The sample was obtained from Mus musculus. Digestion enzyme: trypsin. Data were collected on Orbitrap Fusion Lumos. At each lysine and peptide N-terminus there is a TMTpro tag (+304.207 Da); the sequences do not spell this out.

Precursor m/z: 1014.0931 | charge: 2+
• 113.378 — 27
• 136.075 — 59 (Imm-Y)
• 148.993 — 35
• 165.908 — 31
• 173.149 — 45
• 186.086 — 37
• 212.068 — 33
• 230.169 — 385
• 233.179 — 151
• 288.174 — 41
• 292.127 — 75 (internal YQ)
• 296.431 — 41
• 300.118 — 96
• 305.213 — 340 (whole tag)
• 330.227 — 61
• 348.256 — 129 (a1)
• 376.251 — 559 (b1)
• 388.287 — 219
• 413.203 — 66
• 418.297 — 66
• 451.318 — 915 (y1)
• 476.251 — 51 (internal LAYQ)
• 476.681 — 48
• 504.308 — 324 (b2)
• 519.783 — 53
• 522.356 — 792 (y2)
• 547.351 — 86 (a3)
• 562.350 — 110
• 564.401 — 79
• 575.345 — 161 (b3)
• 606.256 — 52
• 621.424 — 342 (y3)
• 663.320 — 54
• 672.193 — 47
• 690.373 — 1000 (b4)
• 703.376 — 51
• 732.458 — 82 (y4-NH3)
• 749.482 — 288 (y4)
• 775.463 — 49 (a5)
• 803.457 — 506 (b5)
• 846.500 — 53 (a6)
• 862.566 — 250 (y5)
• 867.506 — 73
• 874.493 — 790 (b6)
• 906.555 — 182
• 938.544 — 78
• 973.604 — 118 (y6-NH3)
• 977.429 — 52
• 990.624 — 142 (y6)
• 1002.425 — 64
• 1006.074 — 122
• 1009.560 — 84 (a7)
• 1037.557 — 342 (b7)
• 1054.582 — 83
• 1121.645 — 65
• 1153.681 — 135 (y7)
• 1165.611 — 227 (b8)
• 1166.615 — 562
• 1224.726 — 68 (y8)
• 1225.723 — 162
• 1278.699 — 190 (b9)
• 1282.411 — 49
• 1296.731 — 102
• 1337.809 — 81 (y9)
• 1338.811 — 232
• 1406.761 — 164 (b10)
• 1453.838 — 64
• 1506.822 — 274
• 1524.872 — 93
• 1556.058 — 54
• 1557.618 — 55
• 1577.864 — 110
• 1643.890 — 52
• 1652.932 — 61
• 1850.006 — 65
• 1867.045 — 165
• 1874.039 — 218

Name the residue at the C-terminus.
Lysine, written K.

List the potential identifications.
AQADLAYQLQVAK
Probability correct: 99%

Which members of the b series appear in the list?
b1, b2, b3, b4, b5, b6, b7, b8, b9 and b10.

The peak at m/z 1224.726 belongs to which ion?
m/z 1224.726 = y8; the last 8 residues (AYQLQVAK), charge 1+.

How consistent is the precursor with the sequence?
m/z calculated: 1014.0927. Resulting error: +0.4 ppm.